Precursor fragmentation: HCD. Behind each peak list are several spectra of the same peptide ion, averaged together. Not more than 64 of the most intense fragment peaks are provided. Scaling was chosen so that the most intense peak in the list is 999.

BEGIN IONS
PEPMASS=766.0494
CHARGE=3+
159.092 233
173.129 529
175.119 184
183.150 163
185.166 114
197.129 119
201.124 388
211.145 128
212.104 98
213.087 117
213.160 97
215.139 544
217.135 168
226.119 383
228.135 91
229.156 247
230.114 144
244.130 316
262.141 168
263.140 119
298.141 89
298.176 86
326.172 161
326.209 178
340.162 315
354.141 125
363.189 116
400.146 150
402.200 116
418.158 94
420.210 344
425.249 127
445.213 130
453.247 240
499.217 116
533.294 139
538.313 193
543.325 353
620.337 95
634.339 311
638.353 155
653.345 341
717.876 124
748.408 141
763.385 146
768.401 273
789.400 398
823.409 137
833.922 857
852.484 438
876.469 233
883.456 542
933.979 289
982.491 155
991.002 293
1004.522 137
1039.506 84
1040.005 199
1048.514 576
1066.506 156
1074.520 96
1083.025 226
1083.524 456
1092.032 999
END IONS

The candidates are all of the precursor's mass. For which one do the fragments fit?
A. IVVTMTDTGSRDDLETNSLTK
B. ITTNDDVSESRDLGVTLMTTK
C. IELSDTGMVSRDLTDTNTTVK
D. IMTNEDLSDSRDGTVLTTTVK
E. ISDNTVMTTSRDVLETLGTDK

E, peptide ISDNTVMTTSRDVLETLGTDK. b and y ions with a match: 3 for A, 5 for B, 1 for C, 1 for D and 16 for E.

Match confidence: 0.99
Annotation:
173.129  a2
185.166  int. VL-CO
197.129  int. TL-H2O
201.124  b2
213.160  int. VL
215.139  int. TL
244.130  y2-H2O
262.141  y2
298.141  b3-H2O
363.189  y3
402.200  y4-H2O
418.158  int. SDNT
420.210  y4
533.294  y5
634.339  y6
717.876  y13++
763.385  y7
768.401  y14++
833.922  y15++
876.469  y8
883.456  y16++
933.979  y17++
982.491  y18-NH3++
991.002  y18++
1039.506  y19-H2O++
1040.005  y19-NH3++
1048.514  y19++
1066.506  b20-H2O++
1083.025  y20-H2O++
1083.524  y20-NH3++
1092.032  y20++